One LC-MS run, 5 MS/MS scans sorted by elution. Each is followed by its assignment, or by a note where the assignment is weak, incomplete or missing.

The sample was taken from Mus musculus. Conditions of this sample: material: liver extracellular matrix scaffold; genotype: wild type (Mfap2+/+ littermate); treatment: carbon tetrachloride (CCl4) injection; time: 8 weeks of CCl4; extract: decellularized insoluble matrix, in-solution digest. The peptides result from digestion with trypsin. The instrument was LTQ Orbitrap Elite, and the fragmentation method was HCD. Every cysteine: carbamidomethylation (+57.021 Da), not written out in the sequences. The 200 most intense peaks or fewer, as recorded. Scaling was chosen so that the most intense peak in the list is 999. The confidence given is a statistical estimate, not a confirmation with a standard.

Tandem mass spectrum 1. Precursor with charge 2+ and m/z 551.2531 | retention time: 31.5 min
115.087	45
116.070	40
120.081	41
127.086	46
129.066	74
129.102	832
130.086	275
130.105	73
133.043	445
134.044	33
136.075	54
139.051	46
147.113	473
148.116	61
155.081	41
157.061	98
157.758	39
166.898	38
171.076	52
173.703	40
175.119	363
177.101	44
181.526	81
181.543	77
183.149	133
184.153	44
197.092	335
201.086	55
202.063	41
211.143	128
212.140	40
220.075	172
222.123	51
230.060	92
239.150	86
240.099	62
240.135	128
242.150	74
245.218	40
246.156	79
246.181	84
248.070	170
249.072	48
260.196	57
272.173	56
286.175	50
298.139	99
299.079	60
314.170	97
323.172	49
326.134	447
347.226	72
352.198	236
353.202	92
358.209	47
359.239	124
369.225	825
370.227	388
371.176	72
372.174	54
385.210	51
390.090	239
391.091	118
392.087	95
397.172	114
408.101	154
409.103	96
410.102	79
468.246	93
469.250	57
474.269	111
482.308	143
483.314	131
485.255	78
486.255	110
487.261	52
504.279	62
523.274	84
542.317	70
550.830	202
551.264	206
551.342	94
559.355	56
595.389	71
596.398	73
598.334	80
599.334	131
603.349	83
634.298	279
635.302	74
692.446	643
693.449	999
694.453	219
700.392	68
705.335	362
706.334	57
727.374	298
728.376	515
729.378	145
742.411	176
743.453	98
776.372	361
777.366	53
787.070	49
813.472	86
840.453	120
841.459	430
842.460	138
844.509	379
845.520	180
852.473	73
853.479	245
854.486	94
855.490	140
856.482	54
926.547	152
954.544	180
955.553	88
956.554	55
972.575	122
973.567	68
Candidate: VN[Ammonia-loss]EAACDIAR (confidence 0.75); alternatively other (confidence 0.25)
Marked peaks: imm(C(cam)) = 133.043 | y1 = 175.119 | b2 = 197.092 | y2 = 246.156 | a3 = 298.139 | b3 = 326.134 | y3 = 359.239 | b4 = 397.172 | y4 = 474.269 | y5 = 634.298 | y5 isotope = 635.302 | y6 = 705.335 | y6 isotope = 706.334 | y7 = 776.372

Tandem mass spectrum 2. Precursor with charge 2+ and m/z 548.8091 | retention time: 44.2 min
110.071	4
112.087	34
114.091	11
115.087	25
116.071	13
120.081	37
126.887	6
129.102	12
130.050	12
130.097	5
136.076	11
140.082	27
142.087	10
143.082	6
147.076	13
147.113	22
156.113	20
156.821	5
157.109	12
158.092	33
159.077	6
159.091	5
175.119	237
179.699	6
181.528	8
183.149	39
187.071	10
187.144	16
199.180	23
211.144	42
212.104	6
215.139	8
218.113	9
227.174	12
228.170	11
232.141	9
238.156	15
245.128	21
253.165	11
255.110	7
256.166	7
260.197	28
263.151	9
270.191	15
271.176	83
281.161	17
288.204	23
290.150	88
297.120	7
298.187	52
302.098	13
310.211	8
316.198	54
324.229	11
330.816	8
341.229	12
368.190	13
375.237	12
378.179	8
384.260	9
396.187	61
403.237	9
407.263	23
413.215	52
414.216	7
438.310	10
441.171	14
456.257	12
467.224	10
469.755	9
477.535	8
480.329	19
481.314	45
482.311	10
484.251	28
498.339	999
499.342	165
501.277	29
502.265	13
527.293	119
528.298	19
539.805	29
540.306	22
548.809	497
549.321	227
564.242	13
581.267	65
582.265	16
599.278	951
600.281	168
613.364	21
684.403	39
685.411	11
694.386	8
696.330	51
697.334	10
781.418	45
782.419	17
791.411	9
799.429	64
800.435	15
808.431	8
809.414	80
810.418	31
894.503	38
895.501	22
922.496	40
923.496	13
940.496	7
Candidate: [Formyl]-LRDADPILR (confidence 0.85); alternatively other (confidence 0.15)
Chemical formula: C47H81N15O15 | Calculated monoisotopic mass: 1095.6037 Da | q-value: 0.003 | Protein's organism: Mus musculus | Order taken from the database: none
Marked peaks: imm(R-NH3) = 112.087 | a1 = 114.091 | b1 = 142.087 | y1-H2O = 157.109 | y1-NH3 = 158.092 | DA-CO internal = 159.077 | y1 = 175.119 | PI-CO internal = 183.149 | DA internal = 187.071 | IL-CO internal = 199.180 | PI internal = 211.144 | IL internal = 227.174 | a2 = 270.191 | y2-NH3 = 271.176 | b2-NH3 = 281.161 | y2 = 288.204 | b2 = 298.187 | DAD internal = 302.098 | PIL internal = 324.229 | y3-NH3 = 384.260 | b3-NH3 = 396.187 | b3 = 413.215 | b3 isotope = 414.216 | a4 = 456.257 | b4-NH3 = 467.224 | y8-NH3 2+ = 469.755 | y4-H2O = 480.329 | y4-NH3 = 481.314 | b4 = 484.251 | y4 = 498.339 | y4 isotope = 499.342 | precursor-H2O 2+ = 539.805 | precursor-H2O 2+ isotope = 540.306 | precursor 2+ = 548.809 | b5-H2O = 581.267 | b5-H2O isotope = 582.265 | b5 = 599.278 | b5 isotope = 600.281 | y5 = 613.364 | y6 = 684.403 | y6 isotope = 685.411 | b6 = 696.330 | b6 isotope = 697.334 | y7-H2O = 781.418 | y7-H2O isotope = 782.419 | b7-H2O = 791.411 | y7 = 799.429 | y7 isotope = 800.435 | b7 = 809.414 | b7 isotope = 810.418 | a8 = 894.503 | a8 isotope = 895.501 | b8 = 922.496 | b8 isotope = 923.496

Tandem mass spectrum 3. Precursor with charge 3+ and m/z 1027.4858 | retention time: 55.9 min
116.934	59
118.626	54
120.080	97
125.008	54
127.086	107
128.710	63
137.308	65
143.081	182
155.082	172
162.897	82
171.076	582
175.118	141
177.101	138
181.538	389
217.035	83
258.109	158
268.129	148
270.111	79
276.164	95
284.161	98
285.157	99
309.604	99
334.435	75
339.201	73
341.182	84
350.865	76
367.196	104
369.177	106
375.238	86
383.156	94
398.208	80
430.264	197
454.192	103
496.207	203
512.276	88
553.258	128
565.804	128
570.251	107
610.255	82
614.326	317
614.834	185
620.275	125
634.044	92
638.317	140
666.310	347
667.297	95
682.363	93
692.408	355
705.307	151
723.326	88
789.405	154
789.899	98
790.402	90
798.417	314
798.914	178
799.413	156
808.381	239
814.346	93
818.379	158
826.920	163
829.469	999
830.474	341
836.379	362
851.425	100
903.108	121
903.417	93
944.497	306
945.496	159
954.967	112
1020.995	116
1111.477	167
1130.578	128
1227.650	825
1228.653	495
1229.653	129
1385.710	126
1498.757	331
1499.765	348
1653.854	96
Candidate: GFP[Oxidation]GP[Oxidation]P[Oxidation]GPDGLP[Oxidation]GSMGPP[Oxidation]GTPSVDHGFLVTR (confidence 0.30); alternatively other (confidence 0.70)
Marked peaks: imm(F) = 120.080 | GP-CO internal = 127.086 | P[Oxidation]G-CO internal = 143.081 | GP internal = 155.082 | P[Oxidation]G internal = 171.076 | y1 = 175.118 | a2 = 177.101 | P[Oxidation]GS internal = 258.109 | P[Oxidation]GP internal = 268.129 | y2 = 276.164 | GLP[Oxidation] internal = 284.161 | GLP[Oxidation]G internal = 341.182 | PP[Oxidation]GT internal = 369.177 | y3 = 375.238 | P[Oxidation]GPD internal = 383.156 | P[Oxidation]GP[Oxidation]P[Oxidation]G internal = 454.192 | P[Oxidation]GPDGL internal = 553.258 | y10 2+ = 565.804 | y11 2+ = 614.326 | y6 = 692.408 | y15-H2O 2+ = 789.405 | y15 2+ = 798.417 | y15 2+ isotope = 798.914 | y15 2+ 2nd isotope = 799.413 | y16 2+ = 826.920 | y7 = 829.469 | y7 isotope = 830.474 | y8 = 944.497 | y8 isotope = 945.496 | y20 2+ = 1020.995 | y10 = 1130.578 | y11 = 1227.650 | y11 isotope = 1228.653 | y11 2nd isotope = 1229.653 | y13 = 1385.710 | y14 = 1498.757 | y14 isotope = 1499.765

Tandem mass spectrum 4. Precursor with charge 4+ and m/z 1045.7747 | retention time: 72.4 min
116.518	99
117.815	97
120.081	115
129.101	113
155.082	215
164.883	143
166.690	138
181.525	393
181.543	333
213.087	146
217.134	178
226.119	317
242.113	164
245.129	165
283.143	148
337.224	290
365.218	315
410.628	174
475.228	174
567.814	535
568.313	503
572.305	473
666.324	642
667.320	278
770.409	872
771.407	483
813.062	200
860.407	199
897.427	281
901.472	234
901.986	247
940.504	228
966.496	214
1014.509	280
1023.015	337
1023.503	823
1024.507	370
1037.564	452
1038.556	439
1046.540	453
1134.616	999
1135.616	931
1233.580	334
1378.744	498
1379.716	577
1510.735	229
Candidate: EAPRPDYLLRPCPVHQN[Deamidated]GMSSGPQLPFPPGLPTPDNVK (confidence 0.55); alternatively other (confidence 0.45)
Marked peaks: imm(F) = 120.081 | GP internal = 155.082 | PD internal = 213.087 | PF-CO internal = 217.134 | PQ internal = 226.119 | SGP internal = 242.113 | PF internal = 245.129 | GPQ internal = 283.143 | PPGL internal = 365.218 | y11 2+ = 567.814 | y11 2+ isotope = 568.313 | y5 = 572.305 | b6 = 666.324 | y7 = 770.409 | y7 isotope = 771.407 | b15 2+ = 901.472 | y9 = 940.504 | b17-NH3 2+ = 1014.509 | b17 2+ = 1023.015 | y10 = 1037.564 | y11 = 1134.616 | y11 isotope = 1135.616 | y13 = 1378.744

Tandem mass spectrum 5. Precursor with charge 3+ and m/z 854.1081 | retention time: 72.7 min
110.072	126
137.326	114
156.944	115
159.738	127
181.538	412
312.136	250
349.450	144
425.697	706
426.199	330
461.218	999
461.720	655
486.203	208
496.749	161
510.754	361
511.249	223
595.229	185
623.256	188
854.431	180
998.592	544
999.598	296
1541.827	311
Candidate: M[Oxidation]AAVD[Dehydrated]HINAVLQEGDPENTLLALK (confidence 0.35); alternatively other (confidence 0.65)
Marked peaks: imm(H) = 110.072 | b6 2+ = 312.136 | b8 2+ = 425.697 | b8 2+ isotope = 426.199 | b9 2+ = 461.218 | b9 2+ isotope = 461.720 | b5 = 486.203 | b10 2+ = 510.754 | b6 = 623.256 | y9 = 998.592 | y9 isotope = 999.598